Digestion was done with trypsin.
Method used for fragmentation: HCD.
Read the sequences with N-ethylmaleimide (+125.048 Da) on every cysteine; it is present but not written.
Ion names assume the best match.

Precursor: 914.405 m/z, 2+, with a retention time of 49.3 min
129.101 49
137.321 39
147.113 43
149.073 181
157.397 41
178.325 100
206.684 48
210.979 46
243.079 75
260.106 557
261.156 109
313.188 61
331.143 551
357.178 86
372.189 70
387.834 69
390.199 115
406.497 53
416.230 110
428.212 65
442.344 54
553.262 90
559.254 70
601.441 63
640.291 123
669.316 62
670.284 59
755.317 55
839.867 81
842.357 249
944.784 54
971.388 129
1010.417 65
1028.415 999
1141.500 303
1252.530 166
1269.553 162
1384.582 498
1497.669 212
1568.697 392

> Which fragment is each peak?
m/z 147.113: y1 +K
m/z 261.156: y2 +N
m/z 390.199: y3 +E
m/z 553.262: y4 +Y
m/z 640.291: y5 +S
m/z 755.317: y6 +D
m/z 842.357: y7 +S
m/z 971.388: y8 +E
m/z 1028.415: y9 +G
m/z 1141.500: y10 +L
m/z 1269.553: y11 +Q
m/z 1384.582: y12 +D
m/z 1497.669: y13 +L
m/z 1568.697: y14 +A
m/z 260.106: b2 +MQ
m/z 331.143: b3 +A
m/z 559.254: b5 +LD
m/z 129.101: y1-H2O
m/z 372.189: y3-H2O
m/z 1252.530: y11-NH3
m/z 243.079: b2-NH3
m/z 670.284: b6-NH3
m/z 313.188: internal QAL
m/z 357.178: internal LDQ
m/z 428.212: internal QALD

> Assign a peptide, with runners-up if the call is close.
MQALDQLGESDSYENK (very high)

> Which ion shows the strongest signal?
Ion y9 is the peak at m/z 1028.415: the last 9 residues (GESDSYENK), charge 1+.

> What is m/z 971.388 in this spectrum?
m/z 971.388 is due to y8, that is, the last 8 residues (ESDSYENK), charge 1+.

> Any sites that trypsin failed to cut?
No site was missed.

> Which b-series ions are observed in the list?
b2, b3 and b5.